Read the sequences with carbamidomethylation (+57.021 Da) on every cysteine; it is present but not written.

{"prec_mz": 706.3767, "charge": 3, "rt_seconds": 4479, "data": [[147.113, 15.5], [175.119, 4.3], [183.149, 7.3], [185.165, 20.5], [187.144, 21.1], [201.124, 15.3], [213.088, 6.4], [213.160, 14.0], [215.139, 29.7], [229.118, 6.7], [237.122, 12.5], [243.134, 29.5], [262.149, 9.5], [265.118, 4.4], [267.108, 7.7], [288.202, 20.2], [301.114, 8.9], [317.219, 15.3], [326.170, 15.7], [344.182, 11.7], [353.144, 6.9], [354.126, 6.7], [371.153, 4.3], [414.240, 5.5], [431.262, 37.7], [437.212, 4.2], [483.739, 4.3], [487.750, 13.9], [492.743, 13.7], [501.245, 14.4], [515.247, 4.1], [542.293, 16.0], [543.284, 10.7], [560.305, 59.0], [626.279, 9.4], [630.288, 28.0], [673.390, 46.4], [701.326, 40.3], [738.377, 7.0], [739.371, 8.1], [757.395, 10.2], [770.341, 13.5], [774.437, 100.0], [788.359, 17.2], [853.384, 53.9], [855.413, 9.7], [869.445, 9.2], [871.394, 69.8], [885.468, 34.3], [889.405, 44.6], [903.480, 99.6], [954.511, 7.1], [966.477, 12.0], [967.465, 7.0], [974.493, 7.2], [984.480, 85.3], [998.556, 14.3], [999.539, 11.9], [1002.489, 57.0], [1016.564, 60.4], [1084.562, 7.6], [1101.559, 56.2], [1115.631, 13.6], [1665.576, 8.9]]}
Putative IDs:
#1 TYVHEASTLVLETIENGIK (almost certain)
PTMs: none
Theoretical neutral mass: 2116.1052 Da
Explained intensity: 81%
Residues whose order the peaks leave open: T1-Y2, V3-H4, G17-I18
Assignments: 774.437 y7, 903.480 y8, 984.480 b9-H2O, 871.394 b8-H2O, 1016.564 y9, 560.305 y5, 1002.489 b9, 1101.559 b10, 673.390 y6, 889.405 b8, 701.326 b6, 431.262 y4, 885.468 y8-H2O, 215.139 int(TL), 243.134 int(LE), 630.288 b5, 187.144 int(TL-CO), 185.165 int(LV-CO), 788.359 b7, 542.293 y5-H2O, 326.170 int(LET-H2O), 147.113 y1, 317.219 y3, 501.245 b4, 998.556 y9-H2O, 213.160 int(LV), 492.743 b9-H2O 2+, 1115.631 y10, 770.341 b7-H2O, 237.122 a2, 999.539 y9-NH3, 344.182 int(LET), 301.114 int(ENG), 267.108 int(HE), 974.493 a9, 265.118 b2, 437.212 int(VHEA)

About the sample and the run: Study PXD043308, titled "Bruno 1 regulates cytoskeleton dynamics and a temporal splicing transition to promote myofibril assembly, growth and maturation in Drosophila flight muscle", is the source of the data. The sample originates from Drosophila melanogaster. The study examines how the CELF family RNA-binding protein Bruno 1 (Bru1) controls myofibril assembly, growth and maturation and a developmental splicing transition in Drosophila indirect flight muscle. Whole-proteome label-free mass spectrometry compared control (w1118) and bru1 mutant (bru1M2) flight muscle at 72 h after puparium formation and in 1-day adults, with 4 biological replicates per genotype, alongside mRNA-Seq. The sample: material: flight muscle. The peptides come from proteins digested with trypsin. Fragmentation: HCD; instrument: Q Exactive HF.